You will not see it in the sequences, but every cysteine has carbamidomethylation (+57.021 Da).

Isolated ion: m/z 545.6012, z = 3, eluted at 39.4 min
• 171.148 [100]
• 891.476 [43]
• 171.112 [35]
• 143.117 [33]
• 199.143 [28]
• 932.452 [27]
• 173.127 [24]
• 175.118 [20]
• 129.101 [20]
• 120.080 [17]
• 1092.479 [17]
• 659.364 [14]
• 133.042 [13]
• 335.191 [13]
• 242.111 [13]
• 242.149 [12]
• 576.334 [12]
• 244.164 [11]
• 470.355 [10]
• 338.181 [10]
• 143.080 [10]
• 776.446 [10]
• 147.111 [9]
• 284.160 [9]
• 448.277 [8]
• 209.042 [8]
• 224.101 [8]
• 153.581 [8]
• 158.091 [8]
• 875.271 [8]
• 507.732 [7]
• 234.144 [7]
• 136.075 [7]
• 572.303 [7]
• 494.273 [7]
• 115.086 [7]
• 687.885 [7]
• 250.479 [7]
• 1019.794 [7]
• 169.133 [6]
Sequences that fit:
* VAATSLCGTDAHIYR: 0.99
Molecular formula: C69H111N21O23S
Calculated monoisotopic mass: 1633.7882 Da
Error: -4.0 ppm
Matched intensity: 31%
Cleavages seen: 7 of 14
Observed mass: 1633.782 Da
Interpreted peaks: 171.112 b_2+ | 143.117 a_2+ | 932.452 y_8+ | 175.118 y_1+ | 1092.479 y_9+ | 659.364 y_5+ | 133.042 C(cam) immonium | 242.149 b_3+ | 338.181 y_2+ | 158.091 y_1-NH3+ | 136.075 Y immonium
Probable co-eluting peptide: VVDSLQLTSK, 2+, precursor 545.31. Ions: 147.111 y_1+ | 199.143 b_2+ | 234.144 y_2+ | 335.191 y_3+ | 448.277 y_4+ | 576.334 y_5+ | 776.446 y_7+ | 891.476 y_8+

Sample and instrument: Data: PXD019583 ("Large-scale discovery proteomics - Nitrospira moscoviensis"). This sample is of Nitrospira moscoviensis origin. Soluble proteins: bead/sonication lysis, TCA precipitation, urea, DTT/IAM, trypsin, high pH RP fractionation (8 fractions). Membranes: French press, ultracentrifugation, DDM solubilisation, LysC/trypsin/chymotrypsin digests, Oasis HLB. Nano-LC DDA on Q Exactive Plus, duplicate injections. Experimental condition: run type: fraction series; strain: M-1; genome: NZ_CP011801.1; material: cells; medium: NOB mineral salts medium with nitrite; setting: membrane bioreactor, steady state; extract: soluble protein fraction, high pH reversed-phase fractionated; fraction: high pH fraction 4. Cleaved with trypsin.